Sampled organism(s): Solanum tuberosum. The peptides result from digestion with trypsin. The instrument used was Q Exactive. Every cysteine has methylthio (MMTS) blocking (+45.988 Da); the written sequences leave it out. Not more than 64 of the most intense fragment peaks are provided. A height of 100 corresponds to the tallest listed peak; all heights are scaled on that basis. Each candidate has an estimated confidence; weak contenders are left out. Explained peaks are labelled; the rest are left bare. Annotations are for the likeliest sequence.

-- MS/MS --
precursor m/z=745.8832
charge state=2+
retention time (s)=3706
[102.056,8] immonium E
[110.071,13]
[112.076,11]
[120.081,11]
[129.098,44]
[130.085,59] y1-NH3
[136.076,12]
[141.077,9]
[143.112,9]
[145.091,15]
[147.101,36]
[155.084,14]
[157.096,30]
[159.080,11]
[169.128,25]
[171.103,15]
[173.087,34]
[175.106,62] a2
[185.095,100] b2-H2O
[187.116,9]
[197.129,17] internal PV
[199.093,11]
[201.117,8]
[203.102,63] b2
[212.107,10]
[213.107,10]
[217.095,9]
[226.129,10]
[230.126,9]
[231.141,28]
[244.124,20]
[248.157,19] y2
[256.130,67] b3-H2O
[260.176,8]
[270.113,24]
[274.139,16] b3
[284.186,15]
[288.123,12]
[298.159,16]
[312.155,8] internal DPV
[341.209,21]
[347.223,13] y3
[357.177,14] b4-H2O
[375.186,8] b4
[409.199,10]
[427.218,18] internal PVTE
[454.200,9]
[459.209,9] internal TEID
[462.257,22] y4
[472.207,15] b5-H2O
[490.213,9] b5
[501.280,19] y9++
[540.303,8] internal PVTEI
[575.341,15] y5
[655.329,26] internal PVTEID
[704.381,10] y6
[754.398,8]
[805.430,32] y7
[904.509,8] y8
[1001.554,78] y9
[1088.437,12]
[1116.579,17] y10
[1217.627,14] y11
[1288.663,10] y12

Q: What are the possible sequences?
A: TTATDPVTEIDVTK (very high)